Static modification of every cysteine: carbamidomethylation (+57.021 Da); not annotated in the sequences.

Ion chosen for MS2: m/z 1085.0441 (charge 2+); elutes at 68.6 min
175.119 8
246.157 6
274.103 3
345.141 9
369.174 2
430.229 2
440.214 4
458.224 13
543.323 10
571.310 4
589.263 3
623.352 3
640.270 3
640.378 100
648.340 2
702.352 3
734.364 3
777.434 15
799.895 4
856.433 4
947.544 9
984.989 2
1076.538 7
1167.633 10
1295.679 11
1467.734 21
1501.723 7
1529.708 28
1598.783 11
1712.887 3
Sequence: ISGEALMGDQGYGLHPPTVAR (99%)
Modifications: none | Chemical formula: C94H149N27O30S | Calculated mass: 2168.0684 Da | Precursor mass error: +2.4 ppm | Share of listed intensity explained: 95% | Backbone bonds with an ion: 12 of 20 | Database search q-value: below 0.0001 | Residues the ladder does not order: I1-S2, G3-A5, G8-D9, G11-Y12, G13-L14, P17-V19
Peak annotations:
m/z 175.119: y1
m/z 246.157: y2
m/z 543.323: y5
m/z 640.378: y6
m/z 777.434: y7
m/z 947.544: y9
m/z 1167.633: y11
m/z 1295.679: y12
m/z 648.340: y12²⁺
m/z 1467.734: y14
m/z 734.364: y14²⁺
m/z 1598.783: y15
m/z 799.895: y15²⁺
m/z 856.433: y16²⁺
m/z 984.989: y19²⁺
m/z 458.224: b5
m/z 571.310: b6
m/z 702.352: b7
m/z 1529.708: b15
m/z 623.352: y6-NH3
m/z 369.174: b4-H2O
m/z 440.214: b5-H2O
m/z 430.229: a5
m/z 1076.538: parent-NH3²⁺
m/z 274.103: SGE internal
m/z 345.141: SGEA internal

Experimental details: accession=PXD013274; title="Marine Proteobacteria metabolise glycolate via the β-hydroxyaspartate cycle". Taxonomy: Paracoccus denitrificans PD1222. Recorded for this sample: strain: PD1222; material: cells; time: mid-exponential phase; extract: SDS lysate, tryptic peptides (SP3). The digesting enzyme was trypsin. Data were collected on Q Exactive.